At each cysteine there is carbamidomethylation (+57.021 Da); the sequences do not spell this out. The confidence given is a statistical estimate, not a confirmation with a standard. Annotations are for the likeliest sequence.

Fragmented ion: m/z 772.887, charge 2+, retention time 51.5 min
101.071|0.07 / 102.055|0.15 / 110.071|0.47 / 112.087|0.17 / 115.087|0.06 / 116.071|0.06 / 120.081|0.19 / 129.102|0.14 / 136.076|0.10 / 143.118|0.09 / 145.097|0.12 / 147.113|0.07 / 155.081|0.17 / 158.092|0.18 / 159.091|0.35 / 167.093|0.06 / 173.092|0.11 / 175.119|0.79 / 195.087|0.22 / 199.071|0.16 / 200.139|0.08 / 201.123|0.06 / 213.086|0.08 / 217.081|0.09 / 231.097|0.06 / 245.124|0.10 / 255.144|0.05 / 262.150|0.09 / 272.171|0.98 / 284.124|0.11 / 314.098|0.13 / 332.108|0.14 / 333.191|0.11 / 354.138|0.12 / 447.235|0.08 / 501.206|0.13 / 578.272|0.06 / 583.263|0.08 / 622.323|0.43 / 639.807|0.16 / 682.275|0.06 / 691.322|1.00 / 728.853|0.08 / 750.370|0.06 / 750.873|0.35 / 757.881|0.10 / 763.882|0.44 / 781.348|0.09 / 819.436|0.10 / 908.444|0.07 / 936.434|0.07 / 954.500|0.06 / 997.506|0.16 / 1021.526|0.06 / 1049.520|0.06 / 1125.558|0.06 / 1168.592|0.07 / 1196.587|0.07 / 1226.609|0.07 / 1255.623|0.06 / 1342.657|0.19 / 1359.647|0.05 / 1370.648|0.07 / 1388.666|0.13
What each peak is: 175.119: y1 | 262.150: y2 | 173.092: b2 | 936.434: b9 | 1049.520: b10 | 1196.587: b11 | 1370.648: b13 | 158.092: y1-NH3 | 245.124: y2-NH3 | 819.436: y7-NH3 | 728.853: y13-NH3++ | 155.081: b2-H2O | 145.097: a2 | 908.444: a9 | 1021.526: a10 | 1168.592: a11 | 1342.657: a13 | 763.882: parent-H2O++ | 101.071: imm(Q) | 112.087: imm(R-NH3) | 120.081: imm(F)
Matches:
#1 ATETQGVNLLFSSR + a sodium ion in place of a proton (+21.982 Da) (site open) | very low, 30%
#2 something else | medium, 70%
Measured neutral mass: 1543.759 Da

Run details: The specimen is from Mus musculus. Citrated plasma diluted, heparin affinity chromatography, 2 M NaCl eluate adsorbed on StrataClean beads, on-bead trypsin digestion, yeast enolase spike; nanoLC C18 2 h gradient, Q Exactive top10 data-dependent acquisition, Top3 label-free quantification. Experimental condition: strain: CD1; material: plasma; extract: heparin-bound fraction; health: normal pancreas. Digestion was done with trypsin. What were the spectra measured on? Q Exactive.